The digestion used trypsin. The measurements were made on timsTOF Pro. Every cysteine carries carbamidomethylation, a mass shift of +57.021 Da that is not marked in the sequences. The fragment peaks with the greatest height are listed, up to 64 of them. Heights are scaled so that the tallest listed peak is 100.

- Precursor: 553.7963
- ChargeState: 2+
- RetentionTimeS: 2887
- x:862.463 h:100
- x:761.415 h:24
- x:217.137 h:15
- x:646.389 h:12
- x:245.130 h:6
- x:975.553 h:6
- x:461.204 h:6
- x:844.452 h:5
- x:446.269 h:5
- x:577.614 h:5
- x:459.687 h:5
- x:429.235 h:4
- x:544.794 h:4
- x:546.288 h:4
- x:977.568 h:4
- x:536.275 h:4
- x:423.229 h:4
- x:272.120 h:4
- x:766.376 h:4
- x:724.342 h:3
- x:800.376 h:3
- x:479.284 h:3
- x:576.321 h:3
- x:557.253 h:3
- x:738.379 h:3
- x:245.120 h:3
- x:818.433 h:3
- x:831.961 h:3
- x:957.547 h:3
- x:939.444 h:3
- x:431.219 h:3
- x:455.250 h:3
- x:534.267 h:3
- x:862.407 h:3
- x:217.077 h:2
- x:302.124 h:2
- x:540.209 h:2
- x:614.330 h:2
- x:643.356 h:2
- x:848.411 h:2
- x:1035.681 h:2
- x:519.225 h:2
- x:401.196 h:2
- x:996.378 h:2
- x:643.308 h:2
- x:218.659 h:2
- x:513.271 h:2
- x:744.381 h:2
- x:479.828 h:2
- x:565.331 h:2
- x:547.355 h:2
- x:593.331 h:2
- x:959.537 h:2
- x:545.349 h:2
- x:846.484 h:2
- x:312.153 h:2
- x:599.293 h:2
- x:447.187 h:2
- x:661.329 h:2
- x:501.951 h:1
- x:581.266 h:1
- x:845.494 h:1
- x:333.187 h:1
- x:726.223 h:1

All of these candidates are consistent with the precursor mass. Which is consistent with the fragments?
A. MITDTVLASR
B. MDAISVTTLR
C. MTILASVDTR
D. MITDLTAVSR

Choice A (MITDTVLASR).

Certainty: confident, 99%
Matched peaks:
- y8, 862.463
- y7, 761.415
- a2, 217.137
- y6, 646.389
- b2, 245.130
- y9, 975.553
- b4, 461.204
- y8-H2O, 844.452
- y4, 446.269
- int(DTVL), 429.235
- prec-H2O^2, 544.794
- y8-NH3^2, 423.229
- y2-NH3, 245.120
- y9-H2O, 957.547
- b6-H2O, 643.308
- y7-NH3, 744.381
- y5, 545.349
- b6, 661.329
- y3, 333.187